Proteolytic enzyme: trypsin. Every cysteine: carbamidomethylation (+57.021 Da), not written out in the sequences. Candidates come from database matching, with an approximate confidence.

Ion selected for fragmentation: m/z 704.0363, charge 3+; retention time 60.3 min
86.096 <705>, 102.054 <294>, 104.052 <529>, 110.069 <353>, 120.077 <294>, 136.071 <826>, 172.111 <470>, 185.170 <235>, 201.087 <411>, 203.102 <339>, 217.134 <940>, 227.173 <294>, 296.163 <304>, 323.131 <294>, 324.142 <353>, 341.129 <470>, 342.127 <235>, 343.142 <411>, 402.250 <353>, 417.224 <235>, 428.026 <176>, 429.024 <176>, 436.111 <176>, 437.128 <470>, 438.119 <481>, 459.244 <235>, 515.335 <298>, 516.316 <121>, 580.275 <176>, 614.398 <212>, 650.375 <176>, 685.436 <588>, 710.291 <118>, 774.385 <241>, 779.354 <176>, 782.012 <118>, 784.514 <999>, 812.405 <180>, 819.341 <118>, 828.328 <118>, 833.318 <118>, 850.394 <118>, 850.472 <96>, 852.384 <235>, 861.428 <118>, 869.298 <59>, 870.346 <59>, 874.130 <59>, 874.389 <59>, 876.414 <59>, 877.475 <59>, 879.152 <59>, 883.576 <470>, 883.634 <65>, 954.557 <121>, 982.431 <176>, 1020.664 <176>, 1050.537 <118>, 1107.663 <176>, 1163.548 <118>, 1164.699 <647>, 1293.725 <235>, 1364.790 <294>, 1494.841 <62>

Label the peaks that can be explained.
  402.25 y3 +LNR
  515.34 y4 +L
  614.40 y5 +V
  685.44 y6 +A
  784.51 y7 +V
  883.58 y8 +V
  1020.66 y9 +H
  1107.66 y10 +S
  1164.70 y11 +G
  1293.73 y12 +E
  1364.79 y13 +A
  774.39 y15-NH3(2+)
  217.13 a2
  201.09 internal-EA
  227.17 internal-LL
  86.10 Imm-L/I
  102.05 Imm-E
  104.05 Imm-M
  110.07 Imm-H

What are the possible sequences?
MLTEAAEAEGSHVVAVLLNR
Posterior probability: 0.99

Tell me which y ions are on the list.
y3, y4, y5, y6, y7, y8, y9, y10, y11, y12 and y13.

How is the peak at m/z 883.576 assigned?
Peak at m/z 883.576, assigned y8: the last 8 residues (VVAVLLNR), charge 1+.

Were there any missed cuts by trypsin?
No missed cleavages.

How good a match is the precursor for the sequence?
Computed m/z 704.0369, giving -0.8 ppm error.